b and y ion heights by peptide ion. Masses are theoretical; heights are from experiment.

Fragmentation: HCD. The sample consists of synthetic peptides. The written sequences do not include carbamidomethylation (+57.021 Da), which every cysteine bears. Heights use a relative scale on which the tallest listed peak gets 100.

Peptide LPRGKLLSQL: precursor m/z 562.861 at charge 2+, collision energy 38
(132.102 31) "y1"
(211.144 6) "b2"
(260.160 10) "y2"
(333.227 17) "b6++"
(347.193 7) "y3"
(367.245 14) "b3"
(389.769 19) "b7++"
(433.285 14) "b8++"
(497.314 14) "b9++"
(506.319 20) "y9++"
(552.362 46) "b5"
(665.446 100) "b6"
(778.530 83) "b7"
(865.562 28) "b8"
(1011.631 14) "y9"

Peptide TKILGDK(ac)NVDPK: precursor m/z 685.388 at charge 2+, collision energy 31
(147.113 20) "y1"
(230.150 39) "b2"
(244.166 100) "y2"
(343.234 28) "b3"
(359.193 4) "y3"
(456.318 10) "b4"
(514.275 2) "y9++"
(572.304 2) "y5"
(628.366 4) "b6"
(634.864 2) "y11++"
(742.409 10) "y6"
(798.472 5) "b7"
(857.436 4) "y7"
(912.515 1) "b8"
(914.458 39) "y8"
(1011.583 4) "b9"
(1027.542 40) "y9"
(1126.610 50) "b10"
(1140.626 30) "y10"

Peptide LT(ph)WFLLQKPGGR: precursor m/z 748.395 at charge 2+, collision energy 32
(175.119 5) "y1"
(232.140 1) "y2"
(289.162 4) "y3"
(295.105 2) "b2"
(378.230 3) "y7++"
(386.215 100) "y4"
(434.772 13) "y8++"
(481.185 2) "b3"
(508.306 15) "y9++"
(514.310 54) "y5"
(601.346 31) "y10++"
(628.253 2) "b4"
(642.368 82) "y6"
(755.452 98) "y7"
(868.536 76) "y8"
(1015.605 64) "y9"
(1201.684 10) "y10"

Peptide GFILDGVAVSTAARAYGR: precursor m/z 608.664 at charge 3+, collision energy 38
(175.119 34) "y1"
(205.097 34) "b2"
(318.181 18) "b3"
(395.204 3) "y3"
(433.236 3) "y8++"
(466.241 5) "y4"
(476.752 9) "y9++"
(526.286 10) "y10++"
(561.804 37) "y11++"
(603.314 3) "b6"
(611.339 13) "y12++"
(639.849 100) "y13++"
(697.363 70) "y14++"
(753.905 66) "y15++"
(764.416 3) "y7"
(810.447 19) "y16++"
(865.464 5) "y8"
(952.496 6) "y9"
(1051.564 4) "y10"
(1122.601 9) "y11"

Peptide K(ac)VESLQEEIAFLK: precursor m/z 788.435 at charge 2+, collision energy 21
(147.113 8) "y1"
(260.197 13) "y2"
(270.181 60) "b2"
(399.224 28) "b3"
(407.265 15) "y3"
(478.302 14) "y4"
(486.256 8) "b4"
(585.306 3) "b10++"
(591.386 5) "y5"
(599.340 8) "b5"
(653.848 2) "y11++"
(703.382 2) "y12++"
(720.429 7) "y6"
(727.398 9) "b6"
(849.472 13) "y7"
(856.441 4) "b7"
(977.530 38) "y8"
(985.484 7) "b8"
(1090.614 16) "y9"
(1098.568 10) "b9"
(1169.605 9) "b10"
(1177.646 39) "y10"
(1306.689 100) "y11"
(1316.673 9) "b11"
(1405.757 6) "y12"
(1429.757 5) "b12"

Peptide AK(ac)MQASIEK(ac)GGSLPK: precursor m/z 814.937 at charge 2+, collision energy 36
(147.113 6) "y1"
(242.150 100) "b2"
(244.166 44) "y2"
(357.250 7) "y3"
(373.190 17) "b3"
(444.282 4) "y4"
(558.325 23) "y6"
(572.286 5) "b5"
(728.430 20) "y7"
(772.402 2) "b7"
(857.473 16) "y8"
(970.557 7) "y9"
(1057.589 23) "y10"
(1128.626 21) "y11"
(1256.684 8) "y12"
(1387.725 12) "y13"

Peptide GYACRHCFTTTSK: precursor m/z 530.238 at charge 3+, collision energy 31
(147.113 17) "y1"
(221.092 21) "b2"
(234.145 14) "y2"
(292.129 2) "b3"
(335.193 4) "y3"
(373.164 7) "b6++"
(422.697 2) "y7++"
(436.240 6) "y4"
(453.179 13) "b7++"
(491.227 1) "y8++"
(526.713 7) "b8++"
(537.288 10) "y5"
(569.277 7) "y9++"
(577.237 9) "b9++"
(608.261 5) "b5"
(627.761 6) "b10++"
(649.292 29) "y10++"
(678.285 6) "b11++"
(684.356 12) "y6"
(684.811 100) "y11++"
(721.801 1) "b12++"
(745.320 8) "b6"
(844.387 8) "y7"
(981.446 1) "y8"

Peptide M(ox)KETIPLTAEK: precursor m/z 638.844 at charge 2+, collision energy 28
(147.113 27) "y1"
(276.138 25) "b2"
(347.193 13) "y3"
(405.180 19) "b3"
(448.240 16) "y4"
(506.228 5) "b4"
(565.327 10) "y10++"
(619.312 27) "b5"
(658.377 100) "y6"
(771.461 18) "y7"
(829.449 5) "b7"
(872.509 46) "y8"
(1001.551 84) "y9"
(1129.646 5) "y10"
(1130.576 13) "b10"

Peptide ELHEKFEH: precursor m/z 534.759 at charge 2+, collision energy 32
(156.077 94) "y1"
(285.119 10) "y2"
(380.193 26) "b3"
(413.696 100) "y6++"
(432.188 12) "y3"
(470.238 16) "y7++"
(509.235 8) "b4"
(560.283 21) "y4"
(689.325 39) "y5"
(784.399 8) "b6"
(826.384 25) "y6"
(913.441 17) "b7"

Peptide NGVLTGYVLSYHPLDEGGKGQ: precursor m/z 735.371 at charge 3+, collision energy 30
(136.074 13) "immonium Y"
(147.076 20) "y1"
(172.072 59) "b2"
(204.098 4) "y2"
(271.140 100) "b3"
(384.224 7) "b4"
(389.214 3) "y4"
(446.236 8) "y5"
(450.725 4) "y9++"
(485.272 2) "b5"
(519.254 5) "y10++"
(575.278 8) "y6"
(600.786 2) "y11++"
(644.302 9) "y12++"
(690.305 7) "y7"
(700.844 13) "y13++"
(750.378 12) "y14++"
(803.389 3) "y8"
(831.910 7) "y15++"
(860.420 24) "y16++"
(900.442 42) "y9"
(910.944 30) "y17++"
(917.509 1) "b9"
(967.486 28) "y18++"
(1037.501 12) "y10"
(1200.564 4) "y11"
(1287.596 11) "y12"
(1400.680 10) "y13"
(1401.716 6) "b13"
(1499.749 2) "y14"

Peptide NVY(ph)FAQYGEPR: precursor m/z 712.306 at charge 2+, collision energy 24
(175.119 2) "y1"
(214.119 43) "b2"
(272.172 43) "y2"
(401.214 7) "y3"
(457.148 38) "b3"
(458.236 32) "y4"
(604.217 17) "b4"
(605.750 5) "y9++"
(621.299 38) "y5"
(655.284 14) "y10++"
(675.254 16) "b5"
(749.358 29) "y6"
(803.312 12) "b6"
(820.395 30) "y7"
(966.376 10) "b7"
(967.463 49) "y8"
(1023.397 3) "b8"
(1152.440 11) "b9"
(1210.493 100) "y9"